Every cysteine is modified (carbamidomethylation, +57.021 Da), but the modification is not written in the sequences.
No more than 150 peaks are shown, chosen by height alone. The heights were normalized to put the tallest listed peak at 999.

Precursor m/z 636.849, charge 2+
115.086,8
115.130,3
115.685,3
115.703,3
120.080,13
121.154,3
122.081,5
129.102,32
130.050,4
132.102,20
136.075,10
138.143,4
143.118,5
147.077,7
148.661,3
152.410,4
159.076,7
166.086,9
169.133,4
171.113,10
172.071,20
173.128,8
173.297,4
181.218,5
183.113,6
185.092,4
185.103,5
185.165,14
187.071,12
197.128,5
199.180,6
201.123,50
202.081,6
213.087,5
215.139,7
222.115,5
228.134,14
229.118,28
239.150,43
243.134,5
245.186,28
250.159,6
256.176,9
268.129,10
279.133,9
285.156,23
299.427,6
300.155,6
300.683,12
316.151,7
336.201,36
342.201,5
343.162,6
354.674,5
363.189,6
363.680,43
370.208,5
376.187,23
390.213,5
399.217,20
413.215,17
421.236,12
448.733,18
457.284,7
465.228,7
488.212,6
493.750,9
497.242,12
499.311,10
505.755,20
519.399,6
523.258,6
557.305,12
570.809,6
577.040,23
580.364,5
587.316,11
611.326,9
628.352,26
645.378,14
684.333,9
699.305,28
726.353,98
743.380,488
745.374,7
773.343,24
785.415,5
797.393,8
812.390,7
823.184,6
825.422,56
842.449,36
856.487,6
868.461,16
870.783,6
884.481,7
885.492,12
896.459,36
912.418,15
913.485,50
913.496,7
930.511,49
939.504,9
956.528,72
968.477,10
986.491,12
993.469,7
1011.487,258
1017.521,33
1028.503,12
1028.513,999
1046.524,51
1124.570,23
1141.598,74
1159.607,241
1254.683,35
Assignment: VRSREDVADLL (confidence 0.99)
PTMs: none; Matched intensity: 69%; Bond coverage: 9 of 10; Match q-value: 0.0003; Observed mass: 1271.683 Da
Ions assigned: 1028.513 = b9 | 743.380 = b6 | 1011.487 = b9-NH3 | 726.353 = b6-NH3 | 1141.598 = b10 | 825.422 = b7-NH3 | 201.123 = int(DL-CO) | 913.485 = b8 | 239.150 = b2-NH3 | 363.680 = b6-NH3^2 | 896.459 = b8-NH3 | 842.449 = b7 | 1017.521 = y9 | 245.186 = y2 | 229.118 = int(DL) | 628.352 = b5 | 1124.570 = b10-NH3 | 132.102 = y1 | 505.755 = b9-H2O^2 | 448.733 = b8-NH3^2 | 413.215 = b7-NH3^2 | 885.492 = a8 | 187.071 = int(AD) | 587.316 = y10^2 | 171.113 = int(VA) | 499.311 = b4 | 611.326 = b5-NH3 | 256.176 = b2 | 159.076 = int(AD-CO) | 300.155 = int(ADL) | 363.189 = b6-H2O^2 | 488.212 = int(SRED) | 342.201 = y3-H2O | 143.118 = int(VA-CO)

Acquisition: The sample material stems from Caenorhabditis elegans. The digest was prepared with chymotrypsin.